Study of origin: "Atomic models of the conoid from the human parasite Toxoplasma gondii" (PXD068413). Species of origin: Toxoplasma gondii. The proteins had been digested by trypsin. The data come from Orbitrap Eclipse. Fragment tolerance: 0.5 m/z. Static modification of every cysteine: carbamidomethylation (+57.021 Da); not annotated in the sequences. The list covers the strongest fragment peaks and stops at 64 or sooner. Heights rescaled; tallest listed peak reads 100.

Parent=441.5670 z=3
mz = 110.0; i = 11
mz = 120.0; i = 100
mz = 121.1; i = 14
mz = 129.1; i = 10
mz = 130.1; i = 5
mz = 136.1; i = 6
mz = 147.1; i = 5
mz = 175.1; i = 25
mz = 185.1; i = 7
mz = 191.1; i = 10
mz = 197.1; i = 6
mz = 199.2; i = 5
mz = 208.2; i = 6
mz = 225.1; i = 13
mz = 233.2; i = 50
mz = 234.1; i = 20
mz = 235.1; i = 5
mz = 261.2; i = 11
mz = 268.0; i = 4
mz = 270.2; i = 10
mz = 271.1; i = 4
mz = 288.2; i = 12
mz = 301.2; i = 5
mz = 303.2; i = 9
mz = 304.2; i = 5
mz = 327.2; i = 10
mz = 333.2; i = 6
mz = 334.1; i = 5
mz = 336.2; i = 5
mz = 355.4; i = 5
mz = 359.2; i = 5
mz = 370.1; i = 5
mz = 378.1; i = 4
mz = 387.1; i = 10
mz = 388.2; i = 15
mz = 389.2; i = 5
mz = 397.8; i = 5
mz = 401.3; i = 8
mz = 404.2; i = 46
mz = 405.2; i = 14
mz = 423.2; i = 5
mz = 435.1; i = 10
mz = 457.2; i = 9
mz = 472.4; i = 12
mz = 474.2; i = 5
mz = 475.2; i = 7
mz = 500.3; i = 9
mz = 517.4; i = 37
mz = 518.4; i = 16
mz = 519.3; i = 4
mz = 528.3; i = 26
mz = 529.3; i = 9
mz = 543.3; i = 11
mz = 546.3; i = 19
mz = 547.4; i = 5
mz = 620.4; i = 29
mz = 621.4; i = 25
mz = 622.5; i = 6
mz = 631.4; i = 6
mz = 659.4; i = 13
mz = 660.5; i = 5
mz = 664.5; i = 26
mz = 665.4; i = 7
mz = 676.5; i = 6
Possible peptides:
- SHYSAIFITQR | almost certain
Modified residues: none | Formula: C60H91N17O17 | Precursor error: +1.0 ppm | Backbone bonds with an ion: 9 of 10 | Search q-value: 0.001 | From protein: Corepressor complex CRC230 (CRC230, S8EVD3) | Residues: 877-887 | Order taken from the database: S1-H2
Fragment ions: immonium H = 110.0 | immonium F = 120.0 | immonium Y = 136.1 | y1 = 175.1 | b2 = 225.1 | y2 = 303.2 | b3 = 388.2 | b3 isotope = 389.2 | y3 = 404.2 | y3 isotope = 405.2 | b4-H2O = 457.2 | b4 = 475.2 | y4 = 517.4 | y4 isotope = 518.4 | b5-H2O = 528.3 | b5-H2O isotope = 529.3 | b5 = 546.3 | b5 isotope = 547.4 | b6 = 659.4 | b6 isotope = 660.5 | y5 = 664.5 | y5 isotope = 665.4